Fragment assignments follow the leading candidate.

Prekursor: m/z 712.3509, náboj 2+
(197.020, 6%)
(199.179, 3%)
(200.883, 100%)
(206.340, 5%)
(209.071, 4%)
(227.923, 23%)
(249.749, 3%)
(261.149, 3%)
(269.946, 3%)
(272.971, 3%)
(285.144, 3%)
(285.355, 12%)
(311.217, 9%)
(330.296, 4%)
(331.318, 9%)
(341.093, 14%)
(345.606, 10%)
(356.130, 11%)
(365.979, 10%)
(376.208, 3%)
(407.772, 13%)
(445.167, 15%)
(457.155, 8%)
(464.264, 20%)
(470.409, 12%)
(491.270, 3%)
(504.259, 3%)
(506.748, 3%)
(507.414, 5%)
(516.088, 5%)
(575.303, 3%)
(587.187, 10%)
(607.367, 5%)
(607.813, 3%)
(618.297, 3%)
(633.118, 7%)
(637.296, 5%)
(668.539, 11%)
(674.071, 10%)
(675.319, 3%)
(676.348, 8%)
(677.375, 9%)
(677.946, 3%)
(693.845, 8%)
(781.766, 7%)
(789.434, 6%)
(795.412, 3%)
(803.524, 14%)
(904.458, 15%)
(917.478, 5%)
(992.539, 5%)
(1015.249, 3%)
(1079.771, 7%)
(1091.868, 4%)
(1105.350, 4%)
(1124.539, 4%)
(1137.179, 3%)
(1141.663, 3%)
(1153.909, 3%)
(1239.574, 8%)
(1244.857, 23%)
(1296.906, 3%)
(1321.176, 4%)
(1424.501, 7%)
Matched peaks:
504.259: y4
575.303: y5 +A
676.348: y6 +T
789.434: y7 +L
904.458: y8 +D
1124.539: y10 +GY
1239.574: y11 +D
Call: LADGYDLTAELDK
Certainty: 90%
Chemical formula: C62H98N14O24; Monoisotopic mass: 1422.6878 Da; Intensity explained: 9%; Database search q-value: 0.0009; Protein match: Serpin domain-containing protein (692573, A0A8R2R4K6); Position in protein: 266-278

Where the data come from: The sample is from Bombyx mori. Protein digestion was performed with trypsin. The instrument was LTQ Orbitrap.